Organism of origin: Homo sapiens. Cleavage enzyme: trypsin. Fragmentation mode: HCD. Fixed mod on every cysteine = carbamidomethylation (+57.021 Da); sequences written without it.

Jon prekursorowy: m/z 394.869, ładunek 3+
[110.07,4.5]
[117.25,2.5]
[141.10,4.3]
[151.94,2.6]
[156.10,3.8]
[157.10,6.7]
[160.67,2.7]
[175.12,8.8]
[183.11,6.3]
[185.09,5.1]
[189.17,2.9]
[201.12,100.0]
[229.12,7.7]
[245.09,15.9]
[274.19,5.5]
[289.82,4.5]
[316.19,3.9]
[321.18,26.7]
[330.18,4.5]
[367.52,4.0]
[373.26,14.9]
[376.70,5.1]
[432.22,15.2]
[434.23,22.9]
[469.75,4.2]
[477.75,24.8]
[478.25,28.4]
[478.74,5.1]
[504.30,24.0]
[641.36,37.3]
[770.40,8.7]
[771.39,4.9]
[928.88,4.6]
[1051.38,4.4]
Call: DLSPQ(+0.98)HMVVR, confident
Elemental formula: C50H83N15O16S; Calculated monoisotopic mass: 1181.5863 Da; Matched intensity: 76%; Bond coverage: 8 of 9; Species: Homo sapiens; Order not fixed by the main ion series: D1-L2
Fragment annotation: 110.07 = imm H | 157.10 = int SP-CO | 175.12 = y1 | 185.09 = int SP | 201.12 = a2 | 229.12 = b2 | 274.19 = y2 | 321.18 = y5++ | 373.26 = y3 | 434.23 = y7++ | 477.75 = y8++ | 478.25 = y8++ 13C | 504.30 = y4 | 641.36 = y5 | 770.40 = y6